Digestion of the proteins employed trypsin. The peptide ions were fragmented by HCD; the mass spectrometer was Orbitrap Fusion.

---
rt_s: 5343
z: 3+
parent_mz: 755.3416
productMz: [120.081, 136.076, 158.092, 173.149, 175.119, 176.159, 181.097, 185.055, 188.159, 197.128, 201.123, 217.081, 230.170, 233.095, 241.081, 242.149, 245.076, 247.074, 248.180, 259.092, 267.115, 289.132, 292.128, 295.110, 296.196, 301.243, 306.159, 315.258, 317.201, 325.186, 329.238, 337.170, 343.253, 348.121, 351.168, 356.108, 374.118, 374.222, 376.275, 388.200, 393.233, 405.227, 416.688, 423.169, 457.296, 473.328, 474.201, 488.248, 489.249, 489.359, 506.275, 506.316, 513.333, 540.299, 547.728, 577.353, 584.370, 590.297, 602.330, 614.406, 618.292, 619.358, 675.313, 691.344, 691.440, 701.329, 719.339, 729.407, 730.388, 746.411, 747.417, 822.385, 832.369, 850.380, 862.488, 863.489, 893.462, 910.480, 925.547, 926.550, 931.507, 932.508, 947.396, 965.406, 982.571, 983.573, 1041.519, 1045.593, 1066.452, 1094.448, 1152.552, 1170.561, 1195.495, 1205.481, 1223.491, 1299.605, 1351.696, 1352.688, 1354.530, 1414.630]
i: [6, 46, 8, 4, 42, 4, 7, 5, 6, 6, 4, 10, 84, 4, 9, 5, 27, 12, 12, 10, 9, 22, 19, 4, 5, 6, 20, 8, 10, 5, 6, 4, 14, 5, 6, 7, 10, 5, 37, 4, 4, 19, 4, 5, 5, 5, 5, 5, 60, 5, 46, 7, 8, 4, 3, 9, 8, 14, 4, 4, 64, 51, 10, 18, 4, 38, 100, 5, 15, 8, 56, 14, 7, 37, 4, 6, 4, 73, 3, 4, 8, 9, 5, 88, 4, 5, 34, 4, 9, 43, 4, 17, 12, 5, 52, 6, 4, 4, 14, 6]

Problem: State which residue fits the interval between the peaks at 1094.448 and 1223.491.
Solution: The step is 129.043; glutamate (E) has residue mass 129.043 and matches it.

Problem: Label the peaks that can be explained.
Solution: 175.119 y1 +R, 306.159 y2 +M, 405.227 y3 +V, 506.275 y4 +T, 619.358 y5 +L, 747.417 y6 +Q, 910.480 y7 +Y, 1041.519 y8 +M, 1170.561 y9 +E, 1299.605 y10 +E, 1414.630 y11 +D, 317.201 b1 +[TMT6plex]-S, 374.222 b2 +G, 489.249 b3 +D, 618.292 b4 +E, 719.339 b5 +T, 850.380 b6 +M, 965.406 b7 +D, 1094.448 b8 +E, 1223.491 b9 +E, 1354.530 b10 +M, 158.092 y1-NH3, 289.132 y2-NH3, 388.200 y3-NH3, 602.330 y5-NH3, 729.407 y6-H2O, 730.388 y6-NH3, 1152.552 y9-H2O, 701.329 b5-H2O, 832.369 b6-H2O, 947.396 b7-H2O, 1205.481 b9-H2O, 590.297 a4, 691.344 a5, 822.385 a6, 1066.452 a8, 1195.495 a9, 201.123 int(TV), 217.081 int(DE-CO), 233.095 int(TM), 241.081 int(EE-H2O), 242.149 int(QL), 245.076 int(DE), 247.074 int(MD), 259.092 int(EE), 267.115 int(MY-CO), 292.128 int(YQ), 295.110 int(MY), 348.121 int(TMD), 356.108 int(DEE-H2O), 374.118 int(DEE), 423.169 int(MYQ), 136.076 imm Y, 230.170 intact tag

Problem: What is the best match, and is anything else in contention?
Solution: [TMT6plex]-SGDETMDEEMYQLTVMR [99%]

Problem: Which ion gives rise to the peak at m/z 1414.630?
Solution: m/z 1414.630 is due to y11, that is, the last 11 residues (DEEMYQLTVMR), charge 1+.

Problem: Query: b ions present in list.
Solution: b1, b2, b3, b4, b5, b6, b7, b8, b9 and b10.